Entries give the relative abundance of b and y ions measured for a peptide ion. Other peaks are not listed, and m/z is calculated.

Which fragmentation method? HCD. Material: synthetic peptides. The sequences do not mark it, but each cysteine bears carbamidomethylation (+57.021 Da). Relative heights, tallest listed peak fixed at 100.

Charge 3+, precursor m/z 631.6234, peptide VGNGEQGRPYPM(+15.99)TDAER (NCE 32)
(136.074,10) Imm-Y / (157.097,33) b2 / (175.119,46) y1 / (271.140,14) b3 / (304.162,4) y2 /
(328.162,6) b4 / (375.199,44) y3 / (418.184,42) y7^2 / (457.204,4) b5 / (490.226,9) y4 /
(548.242,5) y9^2 / (591.273,25) y5 / (626.293,40) y10^2 / (654.804,69) y11^2 / (718.833,89) y12^2 /
(738.309,9) y6 / (783.354,31) y13^2 / (798.385,7) b8 / (811.865,76) y14^2 / (835.361,27) y7 /
(868.886,29) y15^2 / (897.397,100) y16^2 / (1058.501,9) b10 / (1095.478,7) y9

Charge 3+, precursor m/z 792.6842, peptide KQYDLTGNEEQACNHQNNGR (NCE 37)
(175.119,29) y1 / (232.140,25) y2 / (257.161,31) b2 / (346.183,29) y3 / (363.176,19) y6^2 /
(420.224,8) b3 / (460.226,85) y4 / (500.212,17) y8^2 / (535.251,15) b4 / (535.731,15) y9^2 /
(588.285,100) y5 / (599.760,8) y10^2 / (648.335,22) b5 / (664.281,12) y11^2 / (725.344,64) y6 /
(728.803,8) y12^2 / (749.383,8) b6 / (785.824,8) y13^2 / (814.335,25) y14^2 / (839.387,44) y7 /
(864.859,22) y15^2 / (920.447,17) b8 / (921.401,20) y16^2 / (999.417,83) y8 / (1049.490,10) b9 /
(1070.454,80) y9 / (1178.532,12) b10 / (1198.513,47) y10 / (1327.556,37) y11 / (1456.598,17) y12

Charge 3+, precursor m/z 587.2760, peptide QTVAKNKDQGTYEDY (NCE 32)
(182.081,100) y1 / (230.114,12) b2 / (297.108,48) y2 / (329.182,4) b3 / (400.219,2) b4 /
(586.307,2) b11^2 / (667.839,1) b12^2 / (732.360,2) b13^2 / (765.857,1) y13^2 / (789.873,10) b14^2 /
(885.479,1) b8

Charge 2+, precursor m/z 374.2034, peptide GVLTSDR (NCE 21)
(157.097,31) b2 / (175.119,5) y1 / (270.181,9) b3 / (290.146,4) y2 / (296.158,19) y5^2 /
(371.229,4) b4 / (377.178,24) y3 / (478.226,56) y4 / (573.288,9) b6 / (591.310,100) y5

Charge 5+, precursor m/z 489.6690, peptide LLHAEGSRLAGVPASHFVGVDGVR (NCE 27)
(175.119,7) y1 / (223.622,5) y4^2 / (227.175,3) b2 / (273.156,1) y5^2 / (274.187,3) y2 /
(331.209,31) y3 / (350.201,1) b10^3 / (364.234,11) b3 / (369.209,2) b11^3 / (414.219,37) y12^3 /
(424.735,1) y8^2 / (432.738,5) b8^2 / (435.271,3) b4 / (446.236,40) y4 / (447.242,8) y13^3 /
(489.280,43) b9^2 / (489.928,5) y15^3 / (493.264,5) y9^2 / (524.799,7) b10^2 / (532.958,17) b16^3 /
(536.780,8) y10^2 / (545.304,4) y5 / (553.309,100) b11^2 / (564.314,2) b5 / (572.299,10) y11^2 /
(581.981,14) b17^3 / (602.326,41) y6 / (602.844,34) b12^2 / (615.004,6) b18^3 / (620.825,48) y12^2 /
(621.336,34) b6 / (627.674,9) y19^3 / (634.011,38) b19^3 / (667.034,2) b20^3 / (670.689,4) y20^3 /
(686.888,3) b14^2 / (694.368,18) y21^3 / (701.394,22) y7 / (730.404,6) b15^2 / (798.934,3) b16^2 /
(848.462,12) y8 / (1105.611,3) b11 / (1204.680,1) b12